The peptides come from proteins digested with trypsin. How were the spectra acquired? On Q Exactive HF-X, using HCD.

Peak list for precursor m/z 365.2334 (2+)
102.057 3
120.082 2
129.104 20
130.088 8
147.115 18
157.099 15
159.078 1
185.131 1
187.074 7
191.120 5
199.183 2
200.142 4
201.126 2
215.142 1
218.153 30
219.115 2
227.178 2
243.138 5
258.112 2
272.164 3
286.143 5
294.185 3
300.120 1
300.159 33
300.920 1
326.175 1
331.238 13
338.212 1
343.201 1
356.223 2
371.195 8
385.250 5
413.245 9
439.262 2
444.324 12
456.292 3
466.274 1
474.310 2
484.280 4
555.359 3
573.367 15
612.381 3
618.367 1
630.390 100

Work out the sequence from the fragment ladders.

The neutral mass is 728.452 Da for the 2+ precursor at m/z 365.2334.

y series | from C-terminus | start H2O + H+ (19.018):
y1 147.115: +128.097 = K
y2 218.153: +71.038 = A
y3 331.238: +113.085 = L/I
y4 444.324: +113.086 = L/I
y5 573.367: +129.043 = E
y6 630.390: +57.023 = G
Gap between the last y ion and the whole peptide (MH+): 99.07 = V

b series, read from the N-terminus, beginning at a proton (1.007):
b(n) 157.099: +156.092 = a gap consistent with R, or G + V
b(n) 286.143: +129.044 = E

With a calculated mass of 728.443 Da, VGELIAK is the matched peptide. The masses do not tell L from I, so that choice is not read from the ladders.

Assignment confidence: confident, 99%
Fragment assignments:
ion	m/z
y6	630.390
internal GEL	300.159
y2	218.153
a2	129.104
y1	147.115
y5	573.367
b2	157.099
y3	331.238
y4	444.324
internal GELI	413.245
y1-NH3	130.088
internal GE	187.074
b3	286.143
internal EL	243.138
y2-H2O	200.142
y6-H2O	612.381
imm E	102.057
y5-H2O	555.359
internal LI-CO	199.183
internal LI	227.178
internal ELI	356.223
y2-NH3	201.126
internal ELI-H2O	338.212
internal EL-CO	215.142
internal GE-CO	159.078
internal IA	185.131